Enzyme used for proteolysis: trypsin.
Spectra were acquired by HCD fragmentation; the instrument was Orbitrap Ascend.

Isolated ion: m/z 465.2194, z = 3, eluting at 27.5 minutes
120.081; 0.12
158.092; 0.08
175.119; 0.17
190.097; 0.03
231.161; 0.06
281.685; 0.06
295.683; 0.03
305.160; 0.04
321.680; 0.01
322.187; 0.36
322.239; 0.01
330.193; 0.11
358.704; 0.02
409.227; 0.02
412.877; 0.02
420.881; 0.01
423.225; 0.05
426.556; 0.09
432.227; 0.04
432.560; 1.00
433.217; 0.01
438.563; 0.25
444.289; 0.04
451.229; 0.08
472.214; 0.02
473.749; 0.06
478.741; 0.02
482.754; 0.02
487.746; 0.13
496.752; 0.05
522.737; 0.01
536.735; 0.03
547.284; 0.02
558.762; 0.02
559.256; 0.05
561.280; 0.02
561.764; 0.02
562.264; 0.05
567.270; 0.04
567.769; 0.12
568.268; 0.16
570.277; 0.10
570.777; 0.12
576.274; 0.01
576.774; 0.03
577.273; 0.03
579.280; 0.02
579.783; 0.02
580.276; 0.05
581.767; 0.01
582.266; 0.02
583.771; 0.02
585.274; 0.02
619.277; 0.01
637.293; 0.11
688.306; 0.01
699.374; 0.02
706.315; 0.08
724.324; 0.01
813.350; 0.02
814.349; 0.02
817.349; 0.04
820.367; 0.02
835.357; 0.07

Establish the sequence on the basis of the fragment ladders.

The precursor has m/z 465.2194 and charge 3+, which gives a neutral mass of 1392.636 Da.

Start at 19.018 (water plus a proton) and follow the y series from the C-terminus:
y1 175.119: +156.101 = R
y2 322.187: +147.068 = F
y3 451.229: +129.042 = E
y4 580.276: +129.047 = E
y5 637.293: +57.017 = G
From the last y ion up to MH+: 756.35 = a gap of unknown composition

Reading, N- to C-terminus: {756.35}GEEFR (unresolved stretches are given as masses).

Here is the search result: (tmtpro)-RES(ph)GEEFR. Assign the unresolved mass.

756.35 Da is (tmtpro)-RES(ph), whose residues add up to 756.349.
Calculated mass 1392.636 Da; observed 1392.636 Da.

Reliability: 0.99
Explained peaks:
120.081  imm(F)
158.092  y1-NH3
175.119  y1
231.161  b1²⁺
295.683  b2²⁺
305.160  y2-NH3
322.187  y2
330.193  b3-H3PO4²⁺
358.704  b4-H3PO4²⁺
423.225  b5-H3PO4²⁺
432.560  p-H3PO4³⁺
433.217  y3-H2O
451.229  y3
472.214  b5²⁺
487.746  b6-H3PO4²⁺
536.735  b6²⁺
561.280  b7-H3PO4²⁺
562.264  y4-H2O
580.276  y4
619.277  y5-H2O
637.293  y5
706.315  y6-H3PO4
835.357  y7-H3PO4